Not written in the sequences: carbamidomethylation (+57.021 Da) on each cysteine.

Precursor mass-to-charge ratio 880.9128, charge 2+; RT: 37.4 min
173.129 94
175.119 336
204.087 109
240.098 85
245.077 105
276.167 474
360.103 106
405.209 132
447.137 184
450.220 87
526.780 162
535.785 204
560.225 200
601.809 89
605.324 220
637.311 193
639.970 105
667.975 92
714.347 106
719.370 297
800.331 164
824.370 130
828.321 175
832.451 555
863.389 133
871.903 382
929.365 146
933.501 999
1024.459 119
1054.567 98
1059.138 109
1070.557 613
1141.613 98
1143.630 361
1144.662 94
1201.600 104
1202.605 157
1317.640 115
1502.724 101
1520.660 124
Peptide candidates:
- LSDEDMHTLNSIETR | 0.99
Modified residues: none
Monoisotopic mass: 1759.8047 Da
Bonds covered: 10 of 14
Precursor neutral mass: 1759.811 Da
Order taken from the database: S2-D5, S11-I12
Fragment annotation: 173.129 -> a2, 175.119 -> y1, 245.077 -> int DE, 276.167 -> y2, 360.103 -> int DED, 405.209 -> y3, 447.137 -> int SDED, 526.780 -> y9-18(2+), 535.785 -> y9(2+), 560.225 -> b5, 605.324 -> y5, 719.370 -> y6, 824.370 -> y14(2+), 828.321 -> b7, 832.451 -> y7, 871.903 -> p-18(2+), 929.365 -> b8, 933.501 -> y8, 1070.557 -> y9, 1201.600 -> y10

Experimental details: The proteins underwent trypsin digestion. MS2 fragmentation method: HCD.